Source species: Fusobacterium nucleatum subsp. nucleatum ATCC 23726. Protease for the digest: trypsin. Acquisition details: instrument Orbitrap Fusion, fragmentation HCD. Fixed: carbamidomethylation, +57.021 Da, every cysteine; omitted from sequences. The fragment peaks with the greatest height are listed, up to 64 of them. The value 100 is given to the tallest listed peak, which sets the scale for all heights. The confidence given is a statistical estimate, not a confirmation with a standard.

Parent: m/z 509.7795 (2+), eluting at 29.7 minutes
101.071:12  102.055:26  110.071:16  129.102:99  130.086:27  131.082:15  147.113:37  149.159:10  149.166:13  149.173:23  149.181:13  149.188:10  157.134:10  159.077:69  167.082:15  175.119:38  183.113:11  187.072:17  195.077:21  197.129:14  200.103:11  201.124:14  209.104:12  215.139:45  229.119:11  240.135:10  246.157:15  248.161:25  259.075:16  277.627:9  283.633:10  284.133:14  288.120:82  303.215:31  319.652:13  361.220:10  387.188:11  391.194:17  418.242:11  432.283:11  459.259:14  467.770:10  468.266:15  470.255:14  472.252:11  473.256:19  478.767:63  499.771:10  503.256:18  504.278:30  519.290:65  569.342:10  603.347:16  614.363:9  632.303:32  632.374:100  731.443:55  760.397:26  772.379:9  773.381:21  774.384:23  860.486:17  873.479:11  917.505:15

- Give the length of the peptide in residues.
  Length: 9 residues.

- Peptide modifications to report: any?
  No, none.

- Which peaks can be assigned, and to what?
  102.055  immonium E
129.102  y_1-H2O
130.086  y_1-NH3
131.082  a_2
147.113  y_1
159.077  b_2
288.120  b_3
303.215  y_2
387.188  b_4
418.242  y_3
459.259  y_8++
519.290  y_4
614.363  y_5-H2O
632.374  y_5
731.443  y_6
860.486  y_7
917.505  y_8

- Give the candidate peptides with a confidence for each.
  TGEVLTDRK (almost certain)

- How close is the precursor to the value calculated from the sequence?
  A theoretical m/z of 509.7800 puts the error at -1.0 ppm.